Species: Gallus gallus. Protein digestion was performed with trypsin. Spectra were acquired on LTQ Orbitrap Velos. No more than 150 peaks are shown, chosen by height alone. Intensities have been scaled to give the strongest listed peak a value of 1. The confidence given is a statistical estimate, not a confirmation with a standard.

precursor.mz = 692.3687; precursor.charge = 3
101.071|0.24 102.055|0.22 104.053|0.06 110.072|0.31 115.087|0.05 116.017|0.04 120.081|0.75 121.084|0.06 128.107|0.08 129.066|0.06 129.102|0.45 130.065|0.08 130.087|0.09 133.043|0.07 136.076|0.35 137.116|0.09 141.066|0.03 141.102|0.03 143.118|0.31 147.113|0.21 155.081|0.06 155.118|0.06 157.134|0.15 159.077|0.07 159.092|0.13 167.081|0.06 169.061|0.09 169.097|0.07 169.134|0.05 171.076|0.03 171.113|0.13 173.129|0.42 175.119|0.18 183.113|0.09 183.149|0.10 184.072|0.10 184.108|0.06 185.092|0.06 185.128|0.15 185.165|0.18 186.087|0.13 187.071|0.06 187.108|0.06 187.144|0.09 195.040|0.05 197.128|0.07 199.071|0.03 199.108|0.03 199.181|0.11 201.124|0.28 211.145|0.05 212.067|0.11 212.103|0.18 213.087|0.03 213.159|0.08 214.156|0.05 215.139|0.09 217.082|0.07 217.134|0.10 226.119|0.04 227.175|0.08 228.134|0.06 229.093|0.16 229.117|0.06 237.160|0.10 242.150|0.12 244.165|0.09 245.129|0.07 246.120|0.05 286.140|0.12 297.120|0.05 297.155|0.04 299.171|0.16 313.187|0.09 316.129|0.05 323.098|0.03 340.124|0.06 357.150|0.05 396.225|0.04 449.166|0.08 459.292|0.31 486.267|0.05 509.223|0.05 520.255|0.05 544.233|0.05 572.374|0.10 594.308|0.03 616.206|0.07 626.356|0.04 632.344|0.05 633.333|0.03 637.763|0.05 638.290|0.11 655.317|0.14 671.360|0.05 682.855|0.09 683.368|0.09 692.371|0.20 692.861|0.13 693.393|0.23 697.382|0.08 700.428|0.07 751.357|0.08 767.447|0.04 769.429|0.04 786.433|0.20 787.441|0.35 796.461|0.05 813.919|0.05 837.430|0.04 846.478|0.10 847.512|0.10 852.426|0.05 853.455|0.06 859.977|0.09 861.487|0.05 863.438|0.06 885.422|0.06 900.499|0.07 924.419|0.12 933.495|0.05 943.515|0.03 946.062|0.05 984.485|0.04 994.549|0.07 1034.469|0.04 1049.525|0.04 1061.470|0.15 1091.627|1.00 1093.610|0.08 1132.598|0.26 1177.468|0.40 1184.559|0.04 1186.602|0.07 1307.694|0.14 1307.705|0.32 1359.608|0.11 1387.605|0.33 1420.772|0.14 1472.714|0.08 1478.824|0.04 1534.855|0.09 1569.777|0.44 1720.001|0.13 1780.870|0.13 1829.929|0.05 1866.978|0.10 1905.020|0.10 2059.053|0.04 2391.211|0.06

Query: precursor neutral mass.
Applying (m/z − 1.00728) × 3 yields 2074.084 Da.

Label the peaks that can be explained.
101.07 immonium Q
102.06 immonium E
120.08 immonium F
121.08 immonium F+i
129.10 y1-18
130.09 y1-17
147.11 y1
212.07 b2-17
229.09 b2
299.17 internal GQL
313.19 internal PSK
340.12 b3-17
357.15 b3
459.29 y4
520.26 internal PFFQ
572.37 y5
638.29 b6-17
655.32 b6
692.37 parent(3+)
700.43 y6
767.45 y13(2+)
837.43 b8-18
847.51 y7
859.98 y15(2+)
984.49 b9
1091.63 y9
1307.71 y11
1420.77 y12

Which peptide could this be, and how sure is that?
NNQGQLISEPFFQLPSKK (99%)

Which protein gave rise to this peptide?
Protein polybromo-1 (PBRM1, Q90941), residues 396 to 413.